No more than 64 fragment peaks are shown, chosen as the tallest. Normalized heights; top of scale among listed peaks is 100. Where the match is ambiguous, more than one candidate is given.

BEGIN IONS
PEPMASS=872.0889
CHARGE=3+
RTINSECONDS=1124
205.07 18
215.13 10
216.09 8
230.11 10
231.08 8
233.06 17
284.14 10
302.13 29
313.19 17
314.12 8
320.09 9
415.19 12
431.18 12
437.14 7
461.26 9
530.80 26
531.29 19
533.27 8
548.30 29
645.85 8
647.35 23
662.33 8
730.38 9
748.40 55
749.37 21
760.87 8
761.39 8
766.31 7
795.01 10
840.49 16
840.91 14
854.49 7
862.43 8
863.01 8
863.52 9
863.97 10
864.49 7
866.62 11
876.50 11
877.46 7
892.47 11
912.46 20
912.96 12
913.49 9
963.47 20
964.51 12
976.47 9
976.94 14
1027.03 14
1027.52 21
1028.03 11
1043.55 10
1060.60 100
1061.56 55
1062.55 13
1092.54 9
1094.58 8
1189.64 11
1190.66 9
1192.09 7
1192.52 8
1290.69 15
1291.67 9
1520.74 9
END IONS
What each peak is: 205.07 (a2), 215.13 (b2-H2O), 233.06 (b2), 302.13 (b3-H2O), 320.09 (b3), 415.19 (b4-H2O), 431.18 (y12(3+)), 461.26 (y4), 530.80 (y10(2+)), 548.30 (y5), 645.85 (y12(2+)), 647.35 (y6), 730.38 (y7-H2O), 748.40 (y7), 749.37 (y7 13C), 760.87 (y14(2+)), 795.01 (y22(3+)), 876.50 (y8), 877.46 (y8 13C), 892.47 (b8), 912.46 (y17(2+)), 963.47 (y9), 964.51 (y9 13C), 976.94 (y18(2+)), 1027.03 (y19(2+)), 1043.55 (y10-NH3), 1060.60 (y10), 1061.56 (y10 13C), 1094.58 (b10), 1189.64 (y11), 1190.66 (y11 13C), 1290.69 (y12), 1291.67 (y12 13C), 1520.74 (y14)
Putative IDs:
1) MTSLETKTSDTETEPSKTVSTANR - 0.99
Formula: C105H180N30O45S
Error: +0.4 ppm
Cleavages seen: 16 of 23
Protein: Proliferation marker protein Ki-67 (MKI67, P46013)
Residues: 851-874
Measured neutral mass: 2613.245 Da
Residues whose order the peaks leave open: M1-T2, L4-E5, S9-D10, T11-E12, T21-R24

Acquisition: The sample comes from Homo sapiens. Sample details: strain: HEK293A; material: cells; genotype: co-transfected NTD-RRP1B and CTD-PP1g split TurboID; treatment: biotin labeling; time: 4 h biotin labeling; extract: streptavidin affinity purification, on-bead digestion. Digestion protease: trypsin. Acquisition details: instrument LTQ Orbitrap, fragmentation HCD. Fragments were measured at unit resolution, so match them within 0.5 m/z.